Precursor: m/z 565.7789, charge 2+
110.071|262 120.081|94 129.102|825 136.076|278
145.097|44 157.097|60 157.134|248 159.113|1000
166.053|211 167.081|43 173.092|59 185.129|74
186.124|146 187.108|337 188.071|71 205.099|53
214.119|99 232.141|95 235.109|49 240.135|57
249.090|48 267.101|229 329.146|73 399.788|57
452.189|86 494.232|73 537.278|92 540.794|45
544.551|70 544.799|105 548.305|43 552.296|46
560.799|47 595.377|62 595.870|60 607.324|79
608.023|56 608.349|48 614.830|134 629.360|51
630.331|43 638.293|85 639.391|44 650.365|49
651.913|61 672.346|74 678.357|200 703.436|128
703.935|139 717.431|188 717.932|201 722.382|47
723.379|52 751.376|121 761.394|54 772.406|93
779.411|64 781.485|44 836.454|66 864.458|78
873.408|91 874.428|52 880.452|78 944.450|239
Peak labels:
| m/z | ion |
|---|---|
| 166.053 | y1 +M(ox) |
| 267.101 | y2 +T |
| 630.331 | y5 +HII |
| 873.408 | y8 +GAD |
| 944.450 | y9 +A |
| 187.108 | b2 +SV |
| 638.293 | b7 |
| 751.376 | b8 +I |
| 864.458 | b9 +I |
| 249.090 | y2-H2O |
| 880.452 | y9-CH4SO |
| 240.135 | b3-H2O |
| 159.113 | a2 |
| 723.379 | a8 |
| 110.071 | Imm-H |
Peptide call: SVAGADHIITM(ox) 99%
Theoretical neutral mass: 1129.5438 Da
Backbone bonds with an ion: 7 of 10
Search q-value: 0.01
Measured neutral mass: 1129.543 Da
Order not fixed by the main ion series: S1-V2, G4-D6

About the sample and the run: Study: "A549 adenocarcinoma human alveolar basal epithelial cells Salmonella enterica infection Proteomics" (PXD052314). The study covers Escherichia coli and Homo sapiens. Experimental condition: strain: A549; material: cells. Take into account that no protease digestion was applied to these peptides. Fragmentation: HCD; instrument: Orbitrap Exploris 480.